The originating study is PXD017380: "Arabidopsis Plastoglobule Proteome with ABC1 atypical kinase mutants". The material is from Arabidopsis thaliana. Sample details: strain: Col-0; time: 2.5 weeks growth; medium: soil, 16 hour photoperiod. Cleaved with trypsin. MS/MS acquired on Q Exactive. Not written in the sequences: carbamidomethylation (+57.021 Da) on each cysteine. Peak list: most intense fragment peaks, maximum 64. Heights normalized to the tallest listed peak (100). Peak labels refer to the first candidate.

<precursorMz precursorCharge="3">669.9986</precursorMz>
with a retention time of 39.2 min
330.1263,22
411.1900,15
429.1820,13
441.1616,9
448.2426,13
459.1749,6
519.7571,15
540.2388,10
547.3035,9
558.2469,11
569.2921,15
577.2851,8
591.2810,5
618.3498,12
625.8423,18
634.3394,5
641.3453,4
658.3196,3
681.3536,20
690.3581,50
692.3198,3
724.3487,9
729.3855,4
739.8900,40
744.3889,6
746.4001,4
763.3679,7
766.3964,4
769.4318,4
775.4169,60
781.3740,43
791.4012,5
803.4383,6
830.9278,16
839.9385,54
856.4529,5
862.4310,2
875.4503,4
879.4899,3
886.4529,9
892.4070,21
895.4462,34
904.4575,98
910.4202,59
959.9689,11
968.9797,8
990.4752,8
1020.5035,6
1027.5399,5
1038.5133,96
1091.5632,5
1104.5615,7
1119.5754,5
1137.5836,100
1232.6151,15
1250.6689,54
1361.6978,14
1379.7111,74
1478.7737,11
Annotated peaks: [(330.13, "b_3"), (441.16, "b_4-H2O"), (448.24, "y_4"), (459.17, "b_4"), (519.76, "y_9++"), (569.29, "y_10++"), (577.29, "y_5"), (625.84, "y_11++"), (681.35, "y_12-H2O++"), (690.36, "y_12++"), (724.35, "y_6"), (739.89, "y_13++"), (763.37, "y_7-H2O"), (766.40, "y_14-H2O++"), (775.42, "y_14++"), (781.37, "y_7"), (830.93, "y_15-H2O++"), (839.94, "y_15++"), (892.41, "y_8-H2O"), (895.45, "y_16-H2O++"), (904.46, "y_16++"), (910.42, "y_8"), (959.97, "y_17-H2O++"), (968.98, "y_17++"), (1020.50, "y_9-H2O"), (1038.51, "y_9"), (1119.58, "y_10-H2O"), (1137.58, "y_10"), (1250.67, "y_11"), (1361.70, "y_12-H2O"), (1379.71, "y_12"), (1478.77, "y_13")]
Putative peptide: AEEEAVEIVKEGFETAEK (99%)
Modifications: none
Chemical formula: C87H138N20O34
Theoretical neutral mass: 2006.9684 Da
Precursor mass error: +2.8 ppm
Share of listed intensity explained: 85%
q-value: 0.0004
Measured neutral mass: 2006.974 Da